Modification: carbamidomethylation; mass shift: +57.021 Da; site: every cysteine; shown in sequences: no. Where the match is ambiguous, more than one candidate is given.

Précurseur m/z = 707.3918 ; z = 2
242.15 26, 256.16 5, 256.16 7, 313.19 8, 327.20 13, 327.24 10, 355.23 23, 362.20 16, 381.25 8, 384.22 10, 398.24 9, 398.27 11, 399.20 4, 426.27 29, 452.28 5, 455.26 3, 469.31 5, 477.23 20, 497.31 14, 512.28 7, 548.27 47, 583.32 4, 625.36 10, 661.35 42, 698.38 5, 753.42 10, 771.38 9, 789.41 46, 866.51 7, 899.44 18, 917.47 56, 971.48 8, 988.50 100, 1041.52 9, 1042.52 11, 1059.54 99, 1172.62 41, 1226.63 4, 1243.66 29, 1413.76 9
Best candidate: AVALAAQQIADGSAK
Conf.: 0.99
Modified residues: none
Calculated mass: 1412.7623 Da
Mass error: +4.7 ppm
Cleavages seen: 10 of 14
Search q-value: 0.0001
Protein: Acetyl-CoA acetyltransferase (CCNA_00544, A0A0H3C5Q0)
Organism: Caulobacter vibrioides
Measured neutral mass: 1412.769 Da
Order taken from the database: A1-V2, G12-K15
Identified fragments: 242.15 -> b3, 256.16 -> internal-ALA, 313.19 -> internal-QIA, 327.20 -> internal-ALAA, 327.24 -> a4, 355.23 -> b4, 362.20 -> y4, 384.22 -> internal-LAAQ, 398.27 -> a5, 399.20 -> internal-AAQQ, 426.27 -> b5, 469.31 -> a6, 477.23 -> y5, 497.31 -> b6, 548.27 -> y6, 625.36 -> b7, 661.35 -> y7, 698.38 -> parent-H2O^2+, 753.42 -> b8, 789.41 -> y8, 866.51 -> b9, 917.47 -> y9, 971.48 -> y10-NH3, 988.50 -> y10, 1041.52 -> y11-H2O, 1042.52 -> y11-NH3, 1059.54 -> y11, 1172.62 -> y12, 1226.63 -> y13-NH3, 1243.66 -> y13, 1413.76 -> parent

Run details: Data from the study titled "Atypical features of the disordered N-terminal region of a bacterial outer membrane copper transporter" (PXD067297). Organism: Caulobacter vibrioides NA1000. Experimental condition: strain: NA1000; medium: PYE. Digestion was done with trypsin. The mass spectrometer was timsTOF Pro.